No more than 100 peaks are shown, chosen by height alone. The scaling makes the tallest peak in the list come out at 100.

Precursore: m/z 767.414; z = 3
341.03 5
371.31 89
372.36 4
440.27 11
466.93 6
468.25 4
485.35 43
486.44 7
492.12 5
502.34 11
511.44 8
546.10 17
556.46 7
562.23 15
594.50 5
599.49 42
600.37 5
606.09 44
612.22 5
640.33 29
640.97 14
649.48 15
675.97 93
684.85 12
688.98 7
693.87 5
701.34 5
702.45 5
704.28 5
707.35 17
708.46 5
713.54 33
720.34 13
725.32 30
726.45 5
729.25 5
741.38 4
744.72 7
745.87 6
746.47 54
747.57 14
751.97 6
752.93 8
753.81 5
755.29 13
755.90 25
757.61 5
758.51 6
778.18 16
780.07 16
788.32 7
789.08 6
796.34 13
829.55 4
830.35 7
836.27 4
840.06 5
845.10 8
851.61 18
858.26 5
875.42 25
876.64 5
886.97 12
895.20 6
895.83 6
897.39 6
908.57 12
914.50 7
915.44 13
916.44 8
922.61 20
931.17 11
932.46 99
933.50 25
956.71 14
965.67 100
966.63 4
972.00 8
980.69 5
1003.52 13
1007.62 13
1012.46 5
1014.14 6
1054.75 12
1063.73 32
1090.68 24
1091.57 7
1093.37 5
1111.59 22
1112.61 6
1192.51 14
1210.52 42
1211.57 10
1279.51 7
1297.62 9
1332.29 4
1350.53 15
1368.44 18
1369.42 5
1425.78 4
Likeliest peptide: VGIAVATIATDVVSAGEFNNPVR - almost certain
PTMs: none
Formula: C101H166N28O33
Calculated mass: 2299.2172 Da
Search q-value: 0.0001
Precursor neutral mass: 2299.220 Da
Assignments: y3 = 371.31; y3+i = 372.36; b5 = 440.27; y4-NH3 = 468.25; y4 = 485.35; y4+i = 486.44; y9²⁺ = 502.34; b6 = 511.44; y10²⁺ = 546.10; b12²⁺ = 556.46; y5 = 599.49; y5+i = 600.37; b13²⁺ = 606.09; b14-H2O²⁺ = 640.33; b14²⁺ = 649.48; b15-H2O²⁺ = 675.97; b15²⁺ = 684.85; b8-H2O = 707.35; b8-H2O+i = 708.46; b16²⁺ = 713.54; b8 = 725.32; b8+i = 726.45; y6 = 746.47; y6+i = 747.57; y14²⁺ = 752.93; b17²⁺ = 778.18; y15²⁺ = 788.32; b9 = 796.34; y16²⁺ = 845.10; b18²⁺ = 851.61; y7 = 875.42; b19²⁺ = 908.57; y8-H2O = 914.50; y8-NH3 = 915.44; y8-NH3+i = 916.44; y18²⁺ = 931.17; y8 = 932.46; y8+i = 933.50; b20-H2O²⁺ = 956.71; b20²⁺ = 965.67; y19²⁺ = 980.69; y9 = 1003.52; b11 = 1012.46; b21²⁺ = 1014.14; b22-H2O²⁺ = 1054.75; b22²⁺ = 1063.73; y10 = 1090.68; y10+i = 1091.57; b12 = 1111.59; b12+i = 1112.61; b13 = 1210.52; b13+i = 1211.57; b14 = 1297.62; b16 = 1425.78

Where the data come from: Species listed for the study: Bathymodiolus thermophilus and Bathymodiolus azoricus. Sample conditions: material: gill tissue. Protease used: trypsin. Fragment masses are of low resolution, good to about 0.5 m/z.